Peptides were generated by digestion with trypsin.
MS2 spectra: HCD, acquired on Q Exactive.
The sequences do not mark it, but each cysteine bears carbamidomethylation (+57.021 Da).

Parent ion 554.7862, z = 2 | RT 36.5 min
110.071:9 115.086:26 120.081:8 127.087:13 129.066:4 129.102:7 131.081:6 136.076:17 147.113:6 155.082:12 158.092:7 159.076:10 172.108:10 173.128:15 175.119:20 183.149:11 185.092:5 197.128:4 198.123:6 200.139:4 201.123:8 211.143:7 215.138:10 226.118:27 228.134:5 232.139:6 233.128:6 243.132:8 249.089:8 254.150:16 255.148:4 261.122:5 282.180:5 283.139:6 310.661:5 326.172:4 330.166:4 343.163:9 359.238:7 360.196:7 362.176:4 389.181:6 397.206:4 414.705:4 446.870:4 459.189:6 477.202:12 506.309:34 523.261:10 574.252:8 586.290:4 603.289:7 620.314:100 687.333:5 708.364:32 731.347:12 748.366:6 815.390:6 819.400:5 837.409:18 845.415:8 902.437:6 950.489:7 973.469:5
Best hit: ASLESN[Deamidated]FALR (98%)
Explained intensity: 26%; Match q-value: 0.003
Explained peaks: 120.081 (imm. F), 131.081 (a2), 158.092 (y1-NH3), 159.076 (b2), 175.119 (y1), 254.150 (b3-H2O), 330.166 (int(SLE)), 359.238 (y3), 506.309 (y4), 708.364 (y6), 819.400 (y7-H2O), 837.409 (y7), 950.489 (y8)